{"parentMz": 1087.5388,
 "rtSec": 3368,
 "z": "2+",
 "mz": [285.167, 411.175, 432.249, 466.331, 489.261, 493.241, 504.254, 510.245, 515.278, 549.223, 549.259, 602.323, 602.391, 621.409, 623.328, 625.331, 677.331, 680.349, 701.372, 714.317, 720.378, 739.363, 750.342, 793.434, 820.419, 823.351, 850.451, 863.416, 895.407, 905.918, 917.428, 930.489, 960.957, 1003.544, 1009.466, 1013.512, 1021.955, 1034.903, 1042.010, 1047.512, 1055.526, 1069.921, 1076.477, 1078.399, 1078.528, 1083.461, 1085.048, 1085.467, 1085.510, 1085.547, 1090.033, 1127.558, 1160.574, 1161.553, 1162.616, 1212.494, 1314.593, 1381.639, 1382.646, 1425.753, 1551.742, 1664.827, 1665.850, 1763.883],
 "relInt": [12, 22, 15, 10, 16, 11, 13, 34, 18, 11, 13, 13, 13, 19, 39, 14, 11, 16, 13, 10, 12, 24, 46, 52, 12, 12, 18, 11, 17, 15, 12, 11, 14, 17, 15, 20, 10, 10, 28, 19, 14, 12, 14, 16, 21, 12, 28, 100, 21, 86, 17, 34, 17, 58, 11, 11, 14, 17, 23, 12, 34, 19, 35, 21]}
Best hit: SWHVLGLGYNPSISMDEIR
Chance of being right: 99%
Modifications: none
Elemental formula: C97H148N26O29S
Precursor mass error: +0.2 ppm
Bond coverage: 9 of 18
Fragment ions: y6 (750.342) | y9 +PSI (1047.512) | y10 +N (1161.553) | y12 +GY (1381.639) | y14 +GL (1551.742) | y15 +L (1664.827) | y16 +V (1763.883) | b3 +SWH (411.175) | b4 +V (510.245) | b5 +L (623.328) | b6 +G (680.349) | b7 +L (793.434) | b8 +G (850.451) | b9 +Y (1013.512) | b10 +N (1127.558) | precursor-H2O++ (1078.528) | y12 13C (1382.646)

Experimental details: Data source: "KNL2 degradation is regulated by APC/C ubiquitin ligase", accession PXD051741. The analysed material came from Arabidopsis thaliana. Conditions of this sample: extract: IgG bead affinity purification, in-gel tryptic digest. The protease used was trypsin. Instrument | maXis.